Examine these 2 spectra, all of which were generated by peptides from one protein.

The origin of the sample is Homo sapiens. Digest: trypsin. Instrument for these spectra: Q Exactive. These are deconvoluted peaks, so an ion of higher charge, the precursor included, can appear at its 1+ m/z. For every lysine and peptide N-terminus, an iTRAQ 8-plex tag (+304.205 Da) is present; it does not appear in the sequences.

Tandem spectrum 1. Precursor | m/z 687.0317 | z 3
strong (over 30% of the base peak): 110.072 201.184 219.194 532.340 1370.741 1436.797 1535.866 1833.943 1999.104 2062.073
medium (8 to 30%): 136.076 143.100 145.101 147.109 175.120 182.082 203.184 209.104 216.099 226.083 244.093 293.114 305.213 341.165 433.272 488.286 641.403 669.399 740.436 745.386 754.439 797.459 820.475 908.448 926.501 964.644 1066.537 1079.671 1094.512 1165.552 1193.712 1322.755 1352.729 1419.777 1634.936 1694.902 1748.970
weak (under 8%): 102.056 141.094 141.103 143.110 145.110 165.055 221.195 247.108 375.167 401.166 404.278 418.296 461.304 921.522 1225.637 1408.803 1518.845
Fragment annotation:
y1	182.082
b1	433.272
b2	532.340
b3	964.644
b4	1079.671
b5	1193.712
b6	1322.755
b7	1436.797
b8	1535.866
b9	1634.936
b10	1748.970
y2-H2O	293.114
b7-NH3	1419.777
b8-NH3	1518.845
a7	1408.803
imm. E	102.056
imm. Y	136.076
cleaved tag	305.213
Top candidate: QVKDNENVVNEY (prob. 99%)

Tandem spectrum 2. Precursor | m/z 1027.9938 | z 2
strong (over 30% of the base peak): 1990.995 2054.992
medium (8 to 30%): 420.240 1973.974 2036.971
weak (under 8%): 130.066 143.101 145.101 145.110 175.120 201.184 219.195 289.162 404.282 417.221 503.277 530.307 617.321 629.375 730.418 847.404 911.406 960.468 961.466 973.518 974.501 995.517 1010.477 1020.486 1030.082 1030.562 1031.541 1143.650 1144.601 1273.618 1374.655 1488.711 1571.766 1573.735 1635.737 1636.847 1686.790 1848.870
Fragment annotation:
y1	175.120
y2	289.162
y3	417.221
y4	530.307
y5	629.375
y6	730.418
y8	973.518
y9	1030.562
y10	1144.601
y11	1273.618
y12	1374.655
y13	1488.711
y14	1635.737
b1	420.240
b5	911.406
y14-CH4SO	1571.766
b2-CH4SO	503.277
b3-CH4SO	617.321
parent	2054.992
Top candidate: DM[Oxidation]NTENGGWTVIQNR (prob. 99%)

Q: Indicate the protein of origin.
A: Fibrinogen beta chain (FGB, P02675).

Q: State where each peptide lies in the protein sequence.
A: QVKDNENVVNEY (161-172), DMNTENGGWTVIQNR (271-285).

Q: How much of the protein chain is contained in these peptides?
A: 5% coverage, from 27 of 491 residues.